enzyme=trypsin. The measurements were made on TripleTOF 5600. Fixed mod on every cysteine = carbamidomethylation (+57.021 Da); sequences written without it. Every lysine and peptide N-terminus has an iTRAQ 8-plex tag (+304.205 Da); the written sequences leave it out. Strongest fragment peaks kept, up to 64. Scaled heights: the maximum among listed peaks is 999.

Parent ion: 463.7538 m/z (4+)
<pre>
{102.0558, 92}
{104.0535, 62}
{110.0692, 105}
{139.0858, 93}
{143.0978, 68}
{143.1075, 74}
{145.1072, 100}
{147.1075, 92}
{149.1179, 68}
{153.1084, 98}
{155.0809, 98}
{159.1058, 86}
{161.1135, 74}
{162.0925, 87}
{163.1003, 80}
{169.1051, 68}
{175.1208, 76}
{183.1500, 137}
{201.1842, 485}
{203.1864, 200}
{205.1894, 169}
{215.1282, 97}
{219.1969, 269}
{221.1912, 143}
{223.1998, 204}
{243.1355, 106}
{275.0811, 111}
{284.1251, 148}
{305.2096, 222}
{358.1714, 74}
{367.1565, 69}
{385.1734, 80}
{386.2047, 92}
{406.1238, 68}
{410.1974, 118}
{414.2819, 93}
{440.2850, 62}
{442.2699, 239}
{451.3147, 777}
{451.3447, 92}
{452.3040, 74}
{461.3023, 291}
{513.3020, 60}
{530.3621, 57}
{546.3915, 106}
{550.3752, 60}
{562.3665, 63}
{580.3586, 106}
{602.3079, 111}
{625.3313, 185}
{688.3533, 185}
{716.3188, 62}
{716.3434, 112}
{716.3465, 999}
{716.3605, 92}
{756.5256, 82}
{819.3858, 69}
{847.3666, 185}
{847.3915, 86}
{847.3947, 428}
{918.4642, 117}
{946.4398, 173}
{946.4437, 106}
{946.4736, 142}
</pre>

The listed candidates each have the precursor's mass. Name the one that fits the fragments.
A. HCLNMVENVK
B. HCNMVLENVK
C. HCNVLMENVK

Option B: HCNMVLENVK.

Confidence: 98%
Annotation: 102.0558 is imm(E), 104.0535 is imm(M), 110.0692 is imm(H), 305.2096 is intact tag, 406.1238 is int. CNM, 414.2819 is a1, 442.2699 is b1, 451.3147 is y1, 602.3079 is b2, 688.3533 is a3, 716.3465 is b3, 819.3858 is a4, 847.3915 is b4, 918.4642 is a5, 946.4437 is b5